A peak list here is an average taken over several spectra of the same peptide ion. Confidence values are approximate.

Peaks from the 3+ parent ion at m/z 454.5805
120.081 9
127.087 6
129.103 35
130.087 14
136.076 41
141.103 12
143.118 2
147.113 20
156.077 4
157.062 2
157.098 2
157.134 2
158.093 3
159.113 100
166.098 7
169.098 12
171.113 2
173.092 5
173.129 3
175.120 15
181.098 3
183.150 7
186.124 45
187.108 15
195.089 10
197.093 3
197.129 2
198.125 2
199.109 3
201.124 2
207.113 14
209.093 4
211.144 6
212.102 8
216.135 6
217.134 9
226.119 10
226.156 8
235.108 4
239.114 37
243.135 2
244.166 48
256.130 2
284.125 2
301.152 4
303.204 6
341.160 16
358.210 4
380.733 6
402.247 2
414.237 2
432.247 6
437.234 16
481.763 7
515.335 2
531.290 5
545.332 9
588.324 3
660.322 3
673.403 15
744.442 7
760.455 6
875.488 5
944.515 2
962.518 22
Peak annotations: 129.103: y1-H2O, 130.087: y1-NH3, 147.113: y1, 159.113: a2, 169.098: b2-H2O, 187.108: b2, 284.125: b3-NH3, 301.152: b3, 303.204: y3, 380.733: y7++, 414.237: y4-H2O, 432.247: y4, 481.763: y9++, 545.332: y5, 588.324: y11++, 760.455: y7, 875.488: y8, 944.515: y9-H2O, 962.518: y9
Match: SVNVSDSKLEGVK
Confidence: 0.99
Modifications: none
Molecular formula: C57H100N16O22
Theoretical neutral mass: 1360.7198 Da
Share of listed intensity explained: 40%
Cleavages seen: 9 of 12
Order taken from the database: S1-V2, S7-K8, G11-V12

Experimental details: Sample organism: Escherichia coli. Method used for fragmentation: HCD.